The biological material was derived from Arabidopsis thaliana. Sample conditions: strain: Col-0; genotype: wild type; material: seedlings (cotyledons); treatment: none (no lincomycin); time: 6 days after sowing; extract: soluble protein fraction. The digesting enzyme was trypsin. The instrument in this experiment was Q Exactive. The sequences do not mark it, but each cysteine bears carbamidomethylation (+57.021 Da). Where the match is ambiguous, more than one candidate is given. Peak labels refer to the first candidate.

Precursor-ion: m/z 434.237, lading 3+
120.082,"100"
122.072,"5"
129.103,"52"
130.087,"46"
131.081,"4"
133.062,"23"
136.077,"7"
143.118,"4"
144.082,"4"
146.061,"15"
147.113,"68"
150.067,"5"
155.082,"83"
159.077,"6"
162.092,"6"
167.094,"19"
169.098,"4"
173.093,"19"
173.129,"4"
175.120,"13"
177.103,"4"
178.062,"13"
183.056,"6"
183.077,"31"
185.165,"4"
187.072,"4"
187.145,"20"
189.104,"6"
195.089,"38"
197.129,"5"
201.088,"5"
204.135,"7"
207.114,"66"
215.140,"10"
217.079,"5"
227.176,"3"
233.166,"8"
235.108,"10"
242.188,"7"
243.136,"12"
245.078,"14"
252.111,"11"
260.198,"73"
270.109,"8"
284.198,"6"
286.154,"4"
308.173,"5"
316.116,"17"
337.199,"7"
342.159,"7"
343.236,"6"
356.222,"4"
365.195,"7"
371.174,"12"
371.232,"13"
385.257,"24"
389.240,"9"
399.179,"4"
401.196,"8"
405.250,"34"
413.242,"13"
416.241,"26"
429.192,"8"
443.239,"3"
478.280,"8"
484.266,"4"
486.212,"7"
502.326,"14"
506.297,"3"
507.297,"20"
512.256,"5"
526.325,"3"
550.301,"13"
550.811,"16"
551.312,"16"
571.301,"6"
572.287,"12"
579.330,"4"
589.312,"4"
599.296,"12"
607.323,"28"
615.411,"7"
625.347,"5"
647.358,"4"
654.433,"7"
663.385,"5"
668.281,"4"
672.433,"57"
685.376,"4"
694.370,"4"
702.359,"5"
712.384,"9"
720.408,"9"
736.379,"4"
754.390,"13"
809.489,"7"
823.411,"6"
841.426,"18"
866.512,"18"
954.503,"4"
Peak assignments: {"y(1) +K": 147.113, "y(2) +I": 260.198, "y(3) +E": 389.240, "y(4) +L": 502.326, "y(5) +L": 615.411, "y(6) +G": 672.433, "y(7) +H": 809.489, "y(7)(2+)": 405.250, "y(8) +G": 866.512, "y(9)(2+) +F": 507.297, "y(10)(2+) +S": 550.811, "b(2) +EA": 201.088, "y(1)-H2O": 129.103, "y(1)-NH3": 130.087, "y(2)-H2O": 242.188, "y(3)-H2O": 371.232, "b(2)-H2O": 183.077, "b(3)-H2O": 270.109, "b(7)-H2O": 668.281, "b(10)-H2O(2+)": 512.256, "a(2)": 173.093, "int. GHG": 252.111, "int. GLL": 284.198, "int. HGL": 308.173, "int. FGH": 342.159, "int. LLE": 356.222, "int. GHGL": 365.195, "int. FGHG": 399.179, "int. GLLE": 413.242, "int. SFGH": 429.192, "imm F": 120.082, "y(10)(2+) 13C": 551.312}
Best hit: EASFGHGLLEIK (almost certain, 99%)
Modifications: none | Calculated monoisotopic mass: 1299.6823 Da | Neutral mass: 1299.689 Da